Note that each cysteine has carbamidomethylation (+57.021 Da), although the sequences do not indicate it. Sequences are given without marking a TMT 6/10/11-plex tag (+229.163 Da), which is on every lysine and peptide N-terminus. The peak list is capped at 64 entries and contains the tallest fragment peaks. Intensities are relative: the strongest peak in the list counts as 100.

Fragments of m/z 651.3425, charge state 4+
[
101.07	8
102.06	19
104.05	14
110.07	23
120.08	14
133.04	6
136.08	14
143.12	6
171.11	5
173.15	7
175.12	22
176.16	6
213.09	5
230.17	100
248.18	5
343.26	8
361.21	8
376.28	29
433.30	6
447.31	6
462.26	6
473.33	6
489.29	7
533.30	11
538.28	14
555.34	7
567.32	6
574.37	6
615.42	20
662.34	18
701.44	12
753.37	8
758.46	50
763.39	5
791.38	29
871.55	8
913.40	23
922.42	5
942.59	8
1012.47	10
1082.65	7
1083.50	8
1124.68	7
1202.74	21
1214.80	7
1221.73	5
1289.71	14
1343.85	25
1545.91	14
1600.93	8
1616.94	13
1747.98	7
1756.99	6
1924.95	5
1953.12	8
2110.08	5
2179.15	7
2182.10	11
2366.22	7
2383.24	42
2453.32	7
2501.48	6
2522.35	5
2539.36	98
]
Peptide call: MTAEEMASDELKEM[+15.9949]RK
Conf.: 0.85
Modifications: oxidation on M14 | Monoisotopic mass: 2601.3421 Da | Precursor error: -0.5 ppm | Bonds covered: 7 of 15 | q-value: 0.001 | Source protein: Transcription elongation factor A protein 1 (TCEA1, P23193) | Position in protein: 223-238 | Stretches of unproven order: A7-R15
Explained peaks:
| m/z | ion |
|---|---|
| 102.06 | imm(E) |
| 104.05 | imm(M) |
| 230.17 | cleaved tag |
| 361.21 | b1 |
| 376.28 | y1 |
| 462.26 | b2 |
| 533.30 | b3 |
| 615.42 | y3-CH4SO |
| 662.34 | b4 |
| 763.39 | a5 |
| 791.38 | b5 |
| 922.42 | b6 |
| 1214.80 | y6-CH4SO |
| 1343.85 | y7-CH4SO |
| 1545.91 | y9-CH4SO |
| 1616.94 | y10-CH4SO |
| 1747.98 | y11-CH4SO |

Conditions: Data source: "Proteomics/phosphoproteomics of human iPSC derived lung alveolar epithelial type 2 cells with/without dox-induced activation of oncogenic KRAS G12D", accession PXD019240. The analysed material came from Homo sapiens. Experimental condition: strain: iPSC line with NKX2-1 GFP and SFTPC tdTomato reporters; material: iPSC-derived alveolar epithelial type 2 cells; genotype: doxycycline-inducible KRAS G12D in AAVS1; extract: whole proteome; tmt mix: doxycycline vs vehicle. The peptides result from digestion with trypsin. Source instrument: Q Exactive HF-X. Fragments with a clear isotope pattern were recalculated as singly charged ions.